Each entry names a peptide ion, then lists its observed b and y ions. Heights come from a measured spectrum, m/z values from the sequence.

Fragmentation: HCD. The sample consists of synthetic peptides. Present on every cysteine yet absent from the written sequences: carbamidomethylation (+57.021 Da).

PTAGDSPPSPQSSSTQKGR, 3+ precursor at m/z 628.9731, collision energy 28
199.108 = 27 b2
232.140 = 7 y2
270.145 = 7 b3
442.193 = 24 b5
529.225 = 20 b6
538.278 = 51 y10++
630.321 = 18 y12++
678.847 = 95 y13++
722.363 = 54 y14++
808.387 = 40 y16++
810.363 = 33 b9
843.906 = 100 y17++
850.438 = 22 y8
894.430 = 43 y18++
1075.549 = 14 y10

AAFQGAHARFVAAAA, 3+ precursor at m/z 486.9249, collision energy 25
143.081 = 12 b2
161.092 = 20 y2
290.150 = 2 b3
457.254 = 2 y9++
529.270 = 11 b10++
578.804 = 34 b11++
585.312 = 3 y12++
614.323 = 66 b12++
649.841 = 100 b13++
658.847 = 26 y13++
685.360 = 36 b14++
694.365 = 10 y14++

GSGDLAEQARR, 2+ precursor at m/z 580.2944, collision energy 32
175.119 = 23 y1
202.082 = 1 b3
317.109 = 14 b4
330.183 = 2 y5++
331.220 = 2 y2
365.701 = 4 y6++
402.257 = 2 y3
422.243 = 100 y7++
430.193 = 6 b5
479.757 = 3 y8++
493.239 = 1 b10++
501.230 = 3 b6
508.268 = 7 y9++
530.316 = 8 y4
551.784 = 4 y10++
630.273 = 3 b7
659.358 = 4 y5
730.395 = 6 y6
758.332 = 1 b8
829.369 = 1 b9
843.480 = 2 y7
985.470 = 11 b10
1015.528 = 1 y9

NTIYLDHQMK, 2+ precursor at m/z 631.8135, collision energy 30
147.113 = 9 y1
216.098 = 46 b2
278.153 = 6 y2
329.182 = 19 b3
386.195 = 2 y6++
406.212 = 7 y3
467.726 = 14 y7++
492.245 = 5 b4
524.268 = 17 y8++
543.271 = 25 y4
574.792 = 9 y9++
658.298 = 29 y5
771.382 = 39 y6
857.415 = 1 b7
934.445 = 100 y7
985.474 = 4 b8
1047.529 = 34 y8
1116.514 = 2 b9

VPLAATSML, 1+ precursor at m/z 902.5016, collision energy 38
197.128 = 100 b2
263.142 = 16 y2
310.213 = 55 b3
350.174 = 5 y3
381.250 = 74 b4
452.287 = 29 b5
553.334 = 3 b6
803.433 = 2 y8

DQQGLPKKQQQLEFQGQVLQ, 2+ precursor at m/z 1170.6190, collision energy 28
147.076 = 13 y1
244.093 = 22 b2
260.160 = 25 y2
359.229 = 6 y3
372.151 = 15 b3
429.173 = 60 b4
487.287 = 6 y4
542.257 = 50 b5
544.309 = 10 y5
672.367 = 11 y6
761.405 = 7 b13++
819.436 = 17 y7
834.939 = 5 b14++
895.500 = 12 b8
898.968 = 24 b15++
899.994 = 36 y15++
927.479 = 15 b16++
948.479 = 5 y8
956.536 = 3 y16++
985.047 = 9 y17++
991.508 = 69 b17++
1023.558 = 14 b9
1041.042 = 100 b18++
1049.076 = 6 y18++
1061.563 = 5 y9
1097.584 = 74 b19++
1113.105 = 21 y19++
1151.617 = 10 b10
1279.675 = 9 b11
1392.759 = 10 b12
1521.802 = 8 b13

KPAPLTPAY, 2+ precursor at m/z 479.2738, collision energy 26
182.081 = 62 y1
226.155 = 5 b2
253.118 = 5 y2
297.192 = 10 b3
304.692 = 3 b6++
350.171 = 77 y3
353.218 = 8 b7++
388.737 = 6 b8++
394.245 = 1 b4
451.219 = 6 y4
507.329 = 8 b5
608.377 = 100 b6
661.356 = 5 y6
705.429 = 1 b7
776.466 = 74 b8
829.445 = 1 y8

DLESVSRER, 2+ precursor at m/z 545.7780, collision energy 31
175.119 = 20 y1
229.118 = 17 b2
274.151 = 1 y4++
304.162 = 3 y2
323.685 = 2 y5++
358.161 = 6 b3
367.201 = 28 y6++
431.723 = 9 y7++
445.193 = 3 b4
460.263 = 1 y3
488.265 = 100 y8++
544.261 = 1 b5
547.295 = 4 y4
631.293 = 1 b6
646.363 = 2 y5
733.395 = 5 y6
787.394 = 3 b7
862.438 = 4 y7
916.437 = 9 b8